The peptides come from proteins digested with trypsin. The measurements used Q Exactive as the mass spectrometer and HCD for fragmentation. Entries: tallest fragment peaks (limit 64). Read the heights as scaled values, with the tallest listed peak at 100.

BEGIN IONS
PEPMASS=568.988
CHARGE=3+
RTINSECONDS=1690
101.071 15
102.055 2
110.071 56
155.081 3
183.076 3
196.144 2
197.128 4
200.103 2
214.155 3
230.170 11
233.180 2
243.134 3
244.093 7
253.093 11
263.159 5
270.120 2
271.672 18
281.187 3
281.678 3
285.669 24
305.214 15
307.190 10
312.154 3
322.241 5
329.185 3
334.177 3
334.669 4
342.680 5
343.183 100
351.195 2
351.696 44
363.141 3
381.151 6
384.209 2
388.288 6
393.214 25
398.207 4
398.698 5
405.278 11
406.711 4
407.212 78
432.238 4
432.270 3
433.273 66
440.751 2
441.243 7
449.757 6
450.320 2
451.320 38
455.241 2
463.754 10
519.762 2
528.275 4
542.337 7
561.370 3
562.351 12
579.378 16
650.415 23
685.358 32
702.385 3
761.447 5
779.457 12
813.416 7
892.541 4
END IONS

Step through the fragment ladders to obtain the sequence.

With a charge of 3+, the precursor at m/z 568.988 amounts to 1703.942 Da as a neutral molecule.

The y series is read from the C-terminus and starts from water plus a proton (19.018):
y1 451.320: +432.302 = K(+304.21)
y2 579.378: +128.058 = Q
y3 650.415: +71.037 = A
y4 779.457: +129.042 = E
y5 892.541: +113.084 = L/I
Beyond the last y ion, up to the whole peptide (MH+): 812.41 = an unresolved gap

b series, read from the N-terminus, starting from a proton (1.007):
b1 433.273: +432.266 = Q with the terminal +304.21
b3 685.358: +252.085 = a gap consistent with D + H
b4 813.416: +128.058 = Q

Sequence with mass gaps: [TMTpro]-Q<252.085>QLEAQK[TMTpro]. Leu and Ile weigh the same, so both are written L.

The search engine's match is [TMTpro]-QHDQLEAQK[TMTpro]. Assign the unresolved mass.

252.085: HD, 252.086 by calculation
Calculated mass 1703.945 Da; observed 1703.942 Da.

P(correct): 99%
Peak identities:
101.071	imm(Q)
102.055	imm(E)
110.071	imm(H)
200.103	internal-AQ
243.134	internal-LE
244.093	internal-DQ
253.093	internal-HD
281.678	y2-NH3 2+
285.669	b2 2+
305.214	intact tag
334.177	b3-H2O 2+
334.669	b3-NH3 2+
343.183	b3 2+
381.151	internal-HDQ
398.207	b4-H2O 2+
398.698	b4-NH3 2+
405.278	a1
407.212	b4 2+
433.273	b1
451.320	y1
455.241	b5-NH3 2+
463.754	b5 2+
519.762	b6-NH3 2+
528.275	b6 2+
542.337	a2
561.370	y2-H2O
562.351	y2-NH3
579.378	y2
650.415	y3
685.358	b3
761.447	y4-H2O
779.457	y4
813.416	b4
892.541	y5